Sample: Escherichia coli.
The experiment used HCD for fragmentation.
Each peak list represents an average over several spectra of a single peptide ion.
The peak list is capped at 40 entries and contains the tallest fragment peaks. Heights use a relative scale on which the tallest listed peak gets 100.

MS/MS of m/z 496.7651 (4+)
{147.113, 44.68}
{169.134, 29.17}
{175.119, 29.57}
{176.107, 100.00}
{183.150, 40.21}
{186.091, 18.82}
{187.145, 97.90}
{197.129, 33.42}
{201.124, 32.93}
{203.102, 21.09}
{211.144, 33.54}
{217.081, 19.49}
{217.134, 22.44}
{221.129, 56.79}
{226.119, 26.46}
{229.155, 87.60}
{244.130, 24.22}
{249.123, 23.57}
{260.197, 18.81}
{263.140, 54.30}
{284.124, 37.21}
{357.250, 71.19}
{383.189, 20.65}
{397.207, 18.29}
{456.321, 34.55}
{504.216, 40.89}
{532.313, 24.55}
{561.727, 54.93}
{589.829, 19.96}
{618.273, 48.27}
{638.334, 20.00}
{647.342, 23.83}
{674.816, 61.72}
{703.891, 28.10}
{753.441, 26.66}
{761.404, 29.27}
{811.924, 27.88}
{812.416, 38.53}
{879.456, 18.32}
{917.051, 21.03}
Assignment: FTLTDLDDHNLKDVPLK
Confidence in the match: 99%
Formula: C89H142N22O29
Theoretical neutral mass: 1983.0313 Da
Explained intensity: 31%
Bonds covered: 11 of 16
Order not fixed by the main ion series: F1-T2, H9-D13
Peak annotations:
y1 +K	147.113
y2 +L	260.197
y3 +P	357.250
y4 +V	456.321
y9 2+	532.313
y10 2+ +D	589.829
y11 2+ +D	647.342
y12 2+ +L	703.891
y13 2+ +D	761.404
y14 2+ +T	811.924
b2 +FT	249.123
y11-H2O 2+	638.334
a2	221.129
y14 2+ iso1	812.416